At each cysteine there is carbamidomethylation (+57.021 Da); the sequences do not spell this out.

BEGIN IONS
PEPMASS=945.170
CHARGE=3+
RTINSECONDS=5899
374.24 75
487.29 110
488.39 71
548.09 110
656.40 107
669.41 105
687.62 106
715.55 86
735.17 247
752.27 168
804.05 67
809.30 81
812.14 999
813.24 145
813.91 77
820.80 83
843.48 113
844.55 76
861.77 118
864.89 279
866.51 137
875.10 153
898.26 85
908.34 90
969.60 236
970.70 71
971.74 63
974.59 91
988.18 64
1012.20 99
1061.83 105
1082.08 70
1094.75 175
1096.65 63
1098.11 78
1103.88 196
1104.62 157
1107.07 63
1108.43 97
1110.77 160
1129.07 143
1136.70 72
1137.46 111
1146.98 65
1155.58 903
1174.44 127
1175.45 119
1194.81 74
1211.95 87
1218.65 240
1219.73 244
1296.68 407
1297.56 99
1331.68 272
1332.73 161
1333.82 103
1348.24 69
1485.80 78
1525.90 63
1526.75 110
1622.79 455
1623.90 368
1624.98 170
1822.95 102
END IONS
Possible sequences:
  (fo)-ITPGKPYILTVPGHLDEMQLDIQAR (high)
PTMs: formylation on the N-terminus | Chemical formula: C127H205N33O38S | Matched intensity: 60% | Order not shown by the fragments: I1-T2, P3-K5, Y7-L9, D16-E17, L20-D21, Q23-R25
Matched peaks:
812.14 → y14++
1155.58 → y20++
1622.79 → y14
1296.68 → y23++
1623.90 → y14 M+1
864.89 → y23+++
1331.68 → y11
735.17 → y12++
1218.65 → y10
1094.75 → b10-H2O
752.27 → b14++
1332.73 → y11 M+1
1174.44 → b21++
861.77 → y15++
843.48 → y7
487.29 → y4
1822.95 → y16
974.59 → y8
1211.95 → b11
715.55 → y6
898.26 → y24+++ or b8
1485.80 → b14-NH3
844.55 → y7 M+1
374.24 → y3
1194.81 → b11-NH3
1107.07 → y19++
1525.90 → y13

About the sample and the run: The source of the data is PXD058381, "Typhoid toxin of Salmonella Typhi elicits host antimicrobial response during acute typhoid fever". Species sampled: Homo sapiens. Sample details: material: blood plasma, immunodepleted of 14 abundant proteins. The protease here was trypsin. Mass spectrometer LTQ Orbitrap Elite, fragmentation CID. The fragment scans are low resolution (about ±0.5 m/z).